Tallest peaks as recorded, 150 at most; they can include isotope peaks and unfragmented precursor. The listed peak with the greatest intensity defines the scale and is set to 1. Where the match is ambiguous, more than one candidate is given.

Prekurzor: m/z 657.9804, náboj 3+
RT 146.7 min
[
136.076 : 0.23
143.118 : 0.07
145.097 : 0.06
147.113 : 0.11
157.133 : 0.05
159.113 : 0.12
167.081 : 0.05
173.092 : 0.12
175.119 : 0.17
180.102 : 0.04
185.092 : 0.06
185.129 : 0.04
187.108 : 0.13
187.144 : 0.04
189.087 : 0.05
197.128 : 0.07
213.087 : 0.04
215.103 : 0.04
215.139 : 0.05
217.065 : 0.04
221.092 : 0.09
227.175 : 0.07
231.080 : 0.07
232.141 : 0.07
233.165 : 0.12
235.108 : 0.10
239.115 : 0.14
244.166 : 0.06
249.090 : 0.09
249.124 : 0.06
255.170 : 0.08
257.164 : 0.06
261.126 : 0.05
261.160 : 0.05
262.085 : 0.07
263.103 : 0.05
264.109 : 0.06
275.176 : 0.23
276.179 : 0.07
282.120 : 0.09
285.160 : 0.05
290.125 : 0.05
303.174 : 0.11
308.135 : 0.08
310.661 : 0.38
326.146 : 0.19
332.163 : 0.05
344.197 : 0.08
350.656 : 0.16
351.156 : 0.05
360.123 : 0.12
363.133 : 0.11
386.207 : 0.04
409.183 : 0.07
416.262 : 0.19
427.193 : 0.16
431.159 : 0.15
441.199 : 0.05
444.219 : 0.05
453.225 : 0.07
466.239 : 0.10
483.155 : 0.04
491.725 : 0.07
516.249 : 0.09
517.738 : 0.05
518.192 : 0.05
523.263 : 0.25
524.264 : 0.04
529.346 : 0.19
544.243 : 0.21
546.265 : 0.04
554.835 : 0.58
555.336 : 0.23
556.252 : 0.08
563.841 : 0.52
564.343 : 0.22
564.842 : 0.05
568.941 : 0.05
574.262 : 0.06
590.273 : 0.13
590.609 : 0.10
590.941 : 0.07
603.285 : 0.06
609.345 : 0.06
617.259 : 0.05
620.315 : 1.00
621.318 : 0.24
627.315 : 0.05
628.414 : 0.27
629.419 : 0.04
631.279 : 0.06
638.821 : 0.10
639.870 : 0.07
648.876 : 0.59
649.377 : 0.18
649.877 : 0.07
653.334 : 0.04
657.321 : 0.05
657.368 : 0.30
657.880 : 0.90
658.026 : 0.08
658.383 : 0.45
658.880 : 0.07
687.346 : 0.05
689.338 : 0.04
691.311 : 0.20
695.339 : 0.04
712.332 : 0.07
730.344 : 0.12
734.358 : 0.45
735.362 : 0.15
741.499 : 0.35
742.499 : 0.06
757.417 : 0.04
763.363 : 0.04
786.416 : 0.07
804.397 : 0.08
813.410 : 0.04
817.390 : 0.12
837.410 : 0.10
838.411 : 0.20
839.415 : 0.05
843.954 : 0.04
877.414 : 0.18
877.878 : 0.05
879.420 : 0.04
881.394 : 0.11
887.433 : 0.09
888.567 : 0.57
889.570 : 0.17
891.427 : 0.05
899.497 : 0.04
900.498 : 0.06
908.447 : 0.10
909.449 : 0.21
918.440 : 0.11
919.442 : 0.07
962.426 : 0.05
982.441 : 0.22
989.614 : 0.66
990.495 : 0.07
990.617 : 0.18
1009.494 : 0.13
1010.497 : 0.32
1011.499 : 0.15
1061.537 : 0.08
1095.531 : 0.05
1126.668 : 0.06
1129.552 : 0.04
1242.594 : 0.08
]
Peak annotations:
y1: 175.12
y2: 232.14
y4: 466.24
y5: 523.26
y6: 620.32
y6++: 310.66
y7: 734.36
y8: 881.39
y8++: 441.20
y9: 982.44
y9++: 491.73
y10: 1095.53
y11: 1242.59
b2: 187.11
b6: 617.26
b7: 730.34
b8: 877.41
b9: 990.50
y6-NH3: 603.29
y8-CH4SO: 817.39
y9-CH4SO: 918.44
b7-H2O: 712.33
b8-CH4SO: 813.41
a2: 159.11
internal-M(ox)AI: 332.16
internal-PDM(ox): 360.12
internal-TM(ox)N: 363.13
internal-PDM(ox)A: 431.16
internal-PDM(ox)AI: 544.24
internal-PDM(ox)AIF: 691.31
imm. Y: 136.08
y5 13C: 524.26
y6 13C: 621.32
y7 13C: 735.36
y9-CH4SO 13C: 919.44
Putative peptide: VSPDM(ox)AIFITM(ox)NPGYAGR
Est. probability: 0.99
Close rivals: none found
Theoretical neutral mass: 1970.9230 Da
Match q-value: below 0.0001
Protein's organism: Drosophila melanogaster
Measured neutral mass: 1970.919 Da
Stretches of unproven order: V1-S2, P3-A6, Y15-A16

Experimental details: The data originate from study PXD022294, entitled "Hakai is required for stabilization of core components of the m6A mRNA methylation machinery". The origin of the sample is Drosophila melanogaster. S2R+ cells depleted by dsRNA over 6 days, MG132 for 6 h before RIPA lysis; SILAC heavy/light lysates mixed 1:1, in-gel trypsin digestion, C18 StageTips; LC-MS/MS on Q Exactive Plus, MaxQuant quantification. Sample details: strain: S2R+; material: cells; genotype: control knockdown (lacZ dsRNA). Enzyme used for proteolysis: trypsin. Data were collected with HCD fragmentation on Q Exactive Plus.